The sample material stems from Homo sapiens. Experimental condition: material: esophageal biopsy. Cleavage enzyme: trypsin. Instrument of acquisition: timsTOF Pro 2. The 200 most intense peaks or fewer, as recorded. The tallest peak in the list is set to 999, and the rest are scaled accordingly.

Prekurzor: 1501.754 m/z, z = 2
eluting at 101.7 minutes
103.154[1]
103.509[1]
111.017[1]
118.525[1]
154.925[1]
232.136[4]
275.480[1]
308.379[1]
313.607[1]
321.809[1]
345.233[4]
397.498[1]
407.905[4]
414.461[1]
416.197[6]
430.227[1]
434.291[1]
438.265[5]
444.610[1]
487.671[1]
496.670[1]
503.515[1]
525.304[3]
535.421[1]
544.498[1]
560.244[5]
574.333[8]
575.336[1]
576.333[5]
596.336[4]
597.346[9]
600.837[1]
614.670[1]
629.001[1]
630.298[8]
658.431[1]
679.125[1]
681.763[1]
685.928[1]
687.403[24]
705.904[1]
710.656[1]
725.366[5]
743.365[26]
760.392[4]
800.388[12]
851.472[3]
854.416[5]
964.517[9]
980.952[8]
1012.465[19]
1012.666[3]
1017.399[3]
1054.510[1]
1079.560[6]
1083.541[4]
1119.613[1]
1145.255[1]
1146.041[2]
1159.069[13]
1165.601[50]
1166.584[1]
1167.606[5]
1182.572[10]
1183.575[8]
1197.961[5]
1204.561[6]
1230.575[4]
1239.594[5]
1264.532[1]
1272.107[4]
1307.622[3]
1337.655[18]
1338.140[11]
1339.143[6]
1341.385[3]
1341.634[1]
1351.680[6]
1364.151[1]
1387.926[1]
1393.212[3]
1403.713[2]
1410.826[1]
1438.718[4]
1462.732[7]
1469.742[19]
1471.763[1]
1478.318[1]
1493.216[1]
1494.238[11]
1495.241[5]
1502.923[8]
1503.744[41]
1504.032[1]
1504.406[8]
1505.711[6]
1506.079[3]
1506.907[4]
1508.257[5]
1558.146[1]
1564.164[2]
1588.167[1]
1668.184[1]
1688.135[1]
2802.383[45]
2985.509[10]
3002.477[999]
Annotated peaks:
* 232.136 = y2
* 525.304 = b5
* 574.333 = y5
* 575.336 = y5 isotope
* 596.336 = b6
* 687.403 = y6
* 725.366 = b7-H2O
* 743.365 = b7
* 800.388 = b8
* 964.517 = y8
* 1012.465 = b10
* 1165.601 = y10
* 1182.572 = b12
* 1183.575 = b12 isotope
* 1230.575 = y24-H2O++
* 1239.594 = y24++
* 1337.655 = y26++
* 1351.680 = y12
* 1438.718 = y13
* 1469.742 = precursor-CH4SO++
* 1493.216 = precursor-NH3++
* 2802.383 = y27
Peptide matches:
  TVQPVAM[Oxidation]GPDGLPVDASSVSNNYIQTLGR [90%]
Modified residues: oxidation on M7
Intensity explained: 18%
Backbone bonds with an ion: 15 of 28
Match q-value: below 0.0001
Organism: Homo sapiens
Observed mass: 3001.493 Da
Residues whose order the peaks leave open: T1-V2, P4-V5, P9-D10, G11-L12, P13-A16, S18-V19, S20-N21, N22-Y23, Q25-L27, G28-R29